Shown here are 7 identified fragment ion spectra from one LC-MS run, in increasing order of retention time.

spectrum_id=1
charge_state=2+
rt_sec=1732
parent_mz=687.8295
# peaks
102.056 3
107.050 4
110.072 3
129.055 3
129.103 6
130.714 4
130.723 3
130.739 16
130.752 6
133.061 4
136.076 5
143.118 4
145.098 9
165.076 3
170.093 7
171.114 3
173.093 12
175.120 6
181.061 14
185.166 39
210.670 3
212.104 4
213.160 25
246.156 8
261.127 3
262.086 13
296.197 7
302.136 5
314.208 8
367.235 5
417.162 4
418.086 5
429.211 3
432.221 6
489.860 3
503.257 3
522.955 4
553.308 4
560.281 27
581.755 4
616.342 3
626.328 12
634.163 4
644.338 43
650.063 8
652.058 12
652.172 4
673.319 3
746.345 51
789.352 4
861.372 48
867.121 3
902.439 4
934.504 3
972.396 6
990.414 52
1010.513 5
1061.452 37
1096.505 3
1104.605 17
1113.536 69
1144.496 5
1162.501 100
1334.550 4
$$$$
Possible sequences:
* LVTAEDGEGAGEAR 99%
Mods: none
Elemental formula: C55H91N17O24
Calculated mass: 1373.6423 Da
Cleavages seen: 10 of 13
Taxon: Homo sapiens
Neutral mass: 1373.644 Da
Residues the ladder does not order: L1-V2, G7-E8, G11-E12
Ions assigned: 1162.501 = y12; 990.414 = y10; 746.345 = y8; 861.372 = y9; 185.166 = a2; 1061.452 = y11; 560.281 = y6; 213.160 = b2; 173.093 = internal TA; 145.098 = internal TA-CO; 246.156 = y2; 314.208 = b3; 296.197 = b3-H2O; 175.120 = y1; 432.221 = y4; 972.396 = y10-H2O; 302.136 = internal TAE; 367.235 = b4-H2O; 1144.496 = y12-H2O; 417.162 = internal TAED; 581.755 = y12++; 503.257 = y5; 102.056 = immonium E

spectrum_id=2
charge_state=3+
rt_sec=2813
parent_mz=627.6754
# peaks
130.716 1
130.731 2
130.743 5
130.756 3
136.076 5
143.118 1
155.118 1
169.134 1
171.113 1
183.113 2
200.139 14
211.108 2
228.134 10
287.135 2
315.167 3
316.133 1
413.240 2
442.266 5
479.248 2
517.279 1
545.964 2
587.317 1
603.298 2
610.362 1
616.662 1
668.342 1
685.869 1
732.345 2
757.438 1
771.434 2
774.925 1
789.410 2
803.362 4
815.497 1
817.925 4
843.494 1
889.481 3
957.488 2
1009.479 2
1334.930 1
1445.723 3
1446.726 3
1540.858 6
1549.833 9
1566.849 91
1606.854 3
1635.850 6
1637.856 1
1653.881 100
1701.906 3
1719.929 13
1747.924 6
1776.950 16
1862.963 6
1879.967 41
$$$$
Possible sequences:
* NLSPVGRVTPKEWRNQ 90%
Mods: none
Elemental formula: C82H133N27O24
Calculated mass: 1880.0017 Da
Cleavages seen: 6 of 15
Taxon: Homo sapiens
Neutral mass: 1880.004 Da
Residues the ladder does not order: N1-L2, P4-V5, G6-T9, P10-K11, W13-Q16
Ions assigned: 1653.881 = y14; 1566.849 = y13; 200.139 = a2; 228.134 = b2; 1549.833 = y13-NH3; 315.167 = b3; 603.298 = y4; 479.248 = y7++; 732.345 = y5; 957.488 = y7; 211.108 = b2-NH3; 774.925 = y13-H2O++; 685.869 = y11++

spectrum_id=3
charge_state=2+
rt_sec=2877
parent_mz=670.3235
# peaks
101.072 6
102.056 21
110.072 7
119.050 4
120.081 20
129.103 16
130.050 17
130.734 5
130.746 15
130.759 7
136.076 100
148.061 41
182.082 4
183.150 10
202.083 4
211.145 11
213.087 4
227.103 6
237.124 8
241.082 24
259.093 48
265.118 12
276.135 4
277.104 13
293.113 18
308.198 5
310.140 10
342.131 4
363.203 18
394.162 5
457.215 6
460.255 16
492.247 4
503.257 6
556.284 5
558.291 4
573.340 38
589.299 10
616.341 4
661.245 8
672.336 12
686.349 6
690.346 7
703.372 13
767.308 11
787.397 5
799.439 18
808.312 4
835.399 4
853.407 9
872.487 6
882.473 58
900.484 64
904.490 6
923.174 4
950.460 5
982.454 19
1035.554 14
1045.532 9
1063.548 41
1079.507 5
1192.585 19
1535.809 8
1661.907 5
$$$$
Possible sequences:
* LPPPPAPETYEE 98%
Mods: none
Elemental formula: C62H90N12O21
Calculated mass: 1338.6343 Da
Cleavages seen: 7 of 11
Taxon: Homo sapiens
Neutral mass: 1338.632 Da
Residues the ladder does not order: L1-P2, P4-A6, P7-E8
Ions assigned: 136.076 = immonium Y; 900.484 = b9; 882.473 = b9-H2O; 259.093 = y2-H2O; 1063.548 = b10; 148.061 = y1; 573.340 = b6; 102.056 = immonium E; 1192.585 = b11; 799.439 = b8; 363.203 = internal PPPA; 293.113 = internal YE; 130.050 = y1-H2O; 460.255 = internal PPPPA; 1035.554 = a10; 277.104 = y2; 265.118 = internal TY; 211.145 = b2; 767.308 = y6; 589.299 = internal PPPAPE; 183.150 = a2; 1045.532 = b10-H2O; 237.124 = internal TY-CO; 872.487 = a9; 227.103 = internal PE; 394.162 = internal ETY; 308.198 = b3; 492.247 = internal PPAPE

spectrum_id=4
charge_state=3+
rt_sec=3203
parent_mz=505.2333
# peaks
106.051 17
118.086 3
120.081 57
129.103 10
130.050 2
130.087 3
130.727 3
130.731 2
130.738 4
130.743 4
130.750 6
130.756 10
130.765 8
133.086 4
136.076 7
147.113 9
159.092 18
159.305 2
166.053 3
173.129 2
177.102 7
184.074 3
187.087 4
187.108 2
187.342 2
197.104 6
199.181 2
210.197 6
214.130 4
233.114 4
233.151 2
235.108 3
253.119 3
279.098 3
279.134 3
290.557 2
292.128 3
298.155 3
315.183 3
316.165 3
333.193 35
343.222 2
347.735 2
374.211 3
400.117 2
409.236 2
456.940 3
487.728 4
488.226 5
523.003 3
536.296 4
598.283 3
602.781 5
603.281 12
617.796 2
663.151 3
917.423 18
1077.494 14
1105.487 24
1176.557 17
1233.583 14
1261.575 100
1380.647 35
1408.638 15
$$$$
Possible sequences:
* GRPGDRYDGMVGFS 99%
Mods: none
Elemental formula: C64H96N20O21S
Calculated mass: 1512.6780 Da
Cleavages seen: 7 of 13
Taxon: Homo sapiens
Neutral mass: 1512.678 Da
Residues the ladder does not order: G1-R2, P3-D8
Ions assigned: 1261.575 = b12; 120.081 = immonium F; 1380.647 = a13; 1105.487 = b10; 917.423 = b8; 106.051 = y1; 1408.638 = b13; 1233.583 = a12; 1077.494 = a10; 136.076 = immonium Y; 197.104 = b2-NH3; 602.781 = b11++; 487.728 = b9++; 214.130 = b2; 233.114 = b5-H2O++; 253.119 = y2; 235.108 = y2-H2O; 279.098 = internal YD; 292.128 = y3-H2O

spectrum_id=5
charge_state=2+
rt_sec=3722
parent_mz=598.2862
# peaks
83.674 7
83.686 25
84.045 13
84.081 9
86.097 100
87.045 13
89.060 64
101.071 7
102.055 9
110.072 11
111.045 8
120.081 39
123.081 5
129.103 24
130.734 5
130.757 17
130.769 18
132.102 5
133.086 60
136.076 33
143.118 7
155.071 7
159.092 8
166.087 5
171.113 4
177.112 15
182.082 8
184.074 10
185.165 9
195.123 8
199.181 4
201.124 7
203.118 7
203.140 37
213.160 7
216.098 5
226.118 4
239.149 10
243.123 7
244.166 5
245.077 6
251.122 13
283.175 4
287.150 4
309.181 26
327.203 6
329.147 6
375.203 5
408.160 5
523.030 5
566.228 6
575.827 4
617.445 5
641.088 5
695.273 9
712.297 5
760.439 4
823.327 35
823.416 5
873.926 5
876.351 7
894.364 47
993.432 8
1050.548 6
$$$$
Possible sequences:
* FMESAEQAVLA 99%
Mods: none
Elemental formula: C52H82N12O18S
Calculated mass: 1194.5591 Da
Cleavages seen: 6 of 10
Taxon: Homo sapiens
Neutral mass: 1194.558 Da
Residues the ladder does not order: F1-E3, S4-A5, L10-A11
Ions assigned: 86.097 = immonium L/I; 894.364 = b8; 120.081 = immonium F; 203.140 = y2; 823.327 = b7; 251.122 = a2; 84.045 = immonium E-H2O; 695.273 = b6; 102.055 = immonium E; 993.432 = b9; 101.071 = immonium Q; 876.351 = b8-H2O; 329.147 = internal AEQ; 566.228 = b5; 408.160 = b3

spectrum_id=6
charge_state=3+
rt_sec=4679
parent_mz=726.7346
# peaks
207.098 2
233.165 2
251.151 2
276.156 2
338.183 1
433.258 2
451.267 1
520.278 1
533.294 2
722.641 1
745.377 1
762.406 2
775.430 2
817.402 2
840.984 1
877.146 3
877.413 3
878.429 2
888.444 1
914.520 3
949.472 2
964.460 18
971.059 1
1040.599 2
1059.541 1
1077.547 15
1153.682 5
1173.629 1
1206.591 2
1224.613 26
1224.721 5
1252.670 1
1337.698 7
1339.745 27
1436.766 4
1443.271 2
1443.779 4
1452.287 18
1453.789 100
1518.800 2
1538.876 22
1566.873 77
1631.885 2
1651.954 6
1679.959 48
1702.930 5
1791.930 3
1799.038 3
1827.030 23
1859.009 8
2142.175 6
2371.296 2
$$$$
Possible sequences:
* IHSLPPEGKLGIM[+15.9949]ELAVGLTS 90%
Mods: oxidation on M13
Elemental formula: C97H164N24O30S
Calculated mass: 2177.1766 Da
Cleavages seen: 8 of 20
Taxon: Homo sapiens
Neutral mass: 2177.182 Da
Residues the ladder does not order: I1-H2, P5-E14, V17-G18, T20-S21
Ions assigned: 1566.873 = y16-CH4SO; 1859.009 = b18; 1702.930 = b16; 1224.721 = b12-H2O; 207.098 = y2; 251.151 = b2; 433.258 = b4-H2O; 1518.800 = b14; 1631.885 = b15; 451.267 = b4; 338.183 = b3

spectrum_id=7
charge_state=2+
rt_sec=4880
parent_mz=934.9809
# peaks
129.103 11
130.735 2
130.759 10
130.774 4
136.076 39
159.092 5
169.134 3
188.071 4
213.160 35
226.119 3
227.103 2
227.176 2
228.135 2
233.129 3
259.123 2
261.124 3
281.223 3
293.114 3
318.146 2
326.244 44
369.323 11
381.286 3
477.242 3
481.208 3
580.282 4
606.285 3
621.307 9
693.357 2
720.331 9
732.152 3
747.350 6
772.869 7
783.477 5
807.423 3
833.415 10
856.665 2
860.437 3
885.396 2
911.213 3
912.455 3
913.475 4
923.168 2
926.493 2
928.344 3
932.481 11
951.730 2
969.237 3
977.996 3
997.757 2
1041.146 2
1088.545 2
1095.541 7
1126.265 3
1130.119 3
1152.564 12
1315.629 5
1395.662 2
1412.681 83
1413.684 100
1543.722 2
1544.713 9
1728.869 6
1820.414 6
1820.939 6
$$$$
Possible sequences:
* VLLMPYGYVLNESQSR 99%
Mods: none
Elemental formula: C84H133N21O25S
Calculated mass: 1867.9502 Da
Cleavages seen: 11 of 15
Taxon: Homo sapiens
Neutral mass: 1867.947 Da
Residues the ladder does not order: V1-L2, S13-R16
Ions assigned: 1413.684 = y12 isotope; 1412.681 = y12; 326.244 = b3; 136.076 = immonium Y; 213.160 = b2; 1152.564 = y10; 932.481 = y8; 833.415 = y7; 720.331 = y6; 1095.541 = y9; 1315.629 = y11; 233.129 = internal PY-CO; 477.242 = y4; 261.124 = internal PY; 606.285 = y5; 481.208 = internal PYGY; 1543.722 = y13; 228.135 = internal LN; 318.146 = internal PYG; 693.357 = internal PYGYVL; 227.176 = internal LL; 1395.662 = y12-NH3

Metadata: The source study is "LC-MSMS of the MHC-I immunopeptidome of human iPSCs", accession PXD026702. In terms of species, the sample is from Homo sapiens. The peptides were not produced by a protease digestion step. The instrument used was Q Exactive HF.